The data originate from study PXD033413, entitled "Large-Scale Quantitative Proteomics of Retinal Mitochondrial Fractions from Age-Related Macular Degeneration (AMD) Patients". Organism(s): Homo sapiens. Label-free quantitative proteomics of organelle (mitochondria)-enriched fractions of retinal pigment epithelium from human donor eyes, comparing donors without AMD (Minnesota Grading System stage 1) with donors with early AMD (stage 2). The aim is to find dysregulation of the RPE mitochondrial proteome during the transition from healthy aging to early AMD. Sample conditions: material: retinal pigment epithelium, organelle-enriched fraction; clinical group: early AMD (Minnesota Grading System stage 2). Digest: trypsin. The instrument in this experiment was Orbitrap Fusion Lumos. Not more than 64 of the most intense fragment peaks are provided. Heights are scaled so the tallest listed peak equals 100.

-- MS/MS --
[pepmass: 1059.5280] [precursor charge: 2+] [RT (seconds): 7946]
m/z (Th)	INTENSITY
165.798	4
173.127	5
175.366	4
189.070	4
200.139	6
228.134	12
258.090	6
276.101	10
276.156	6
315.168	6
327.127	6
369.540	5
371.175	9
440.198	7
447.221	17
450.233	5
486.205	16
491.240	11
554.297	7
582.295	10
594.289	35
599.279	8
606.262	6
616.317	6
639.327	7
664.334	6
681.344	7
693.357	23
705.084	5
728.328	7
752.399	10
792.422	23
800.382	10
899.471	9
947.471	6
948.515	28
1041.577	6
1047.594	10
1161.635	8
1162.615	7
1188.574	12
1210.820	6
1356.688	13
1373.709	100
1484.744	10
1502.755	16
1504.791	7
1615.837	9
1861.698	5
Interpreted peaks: no ion series assigned
Proposed sequence: no peptide assigned
Neutral mass: 2117.041 Da